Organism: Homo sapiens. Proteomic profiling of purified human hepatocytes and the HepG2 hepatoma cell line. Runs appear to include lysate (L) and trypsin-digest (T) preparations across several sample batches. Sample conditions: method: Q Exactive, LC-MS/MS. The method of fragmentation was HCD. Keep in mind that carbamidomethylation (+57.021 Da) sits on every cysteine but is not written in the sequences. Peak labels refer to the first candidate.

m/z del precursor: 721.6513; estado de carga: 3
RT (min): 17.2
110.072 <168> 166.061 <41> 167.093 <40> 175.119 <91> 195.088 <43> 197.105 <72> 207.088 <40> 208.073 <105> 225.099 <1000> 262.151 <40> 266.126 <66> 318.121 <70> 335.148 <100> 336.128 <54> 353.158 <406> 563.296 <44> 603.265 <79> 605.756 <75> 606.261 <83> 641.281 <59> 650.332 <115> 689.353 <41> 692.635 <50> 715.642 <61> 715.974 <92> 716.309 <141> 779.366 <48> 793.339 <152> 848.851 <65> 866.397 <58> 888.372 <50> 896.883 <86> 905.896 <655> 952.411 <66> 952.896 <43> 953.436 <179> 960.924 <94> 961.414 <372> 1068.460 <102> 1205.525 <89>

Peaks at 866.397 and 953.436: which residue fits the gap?
The gap comes to 87.039. The residue that fits is serine (S), residue mass 87.032.

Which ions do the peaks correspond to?
y1 at 175.119 | y2 at 262.151 | y5 at 563.296 | y6 at 650.332 | y7 at 779.366 | y8 at 866.397 | y9 at 953.436 | y10 at 1068.460 | y11 at 1205.525 | y11++ at 603.265 | y14++ at 793.339 | y16++ at 905.896 | y18+++ at 692.635 | b2 at 225.099 | b3 at 353.158 | b10++ at 605.756 | y15-NH3++ at 848.851 | y16-H2O++ at 896.883 | y17-H2O++ at 960.924 | y17-NH3++ at 961.414 | b2-H2O at 207.088 | b3-H2O at 335.148 | b3-NH3 at 336.128 | a2 at 197.105 | prec-H2O+++ at 715.642 | prec-NH3+++ at 715.974 | HQ internal at 266.126 | PQHQD internal at 606.261 | imm H at 110.072 | prec-NH3+++ M+1 at 716.309

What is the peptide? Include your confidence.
{"SHQPQHQDHDSSESGMLSR": "99%"}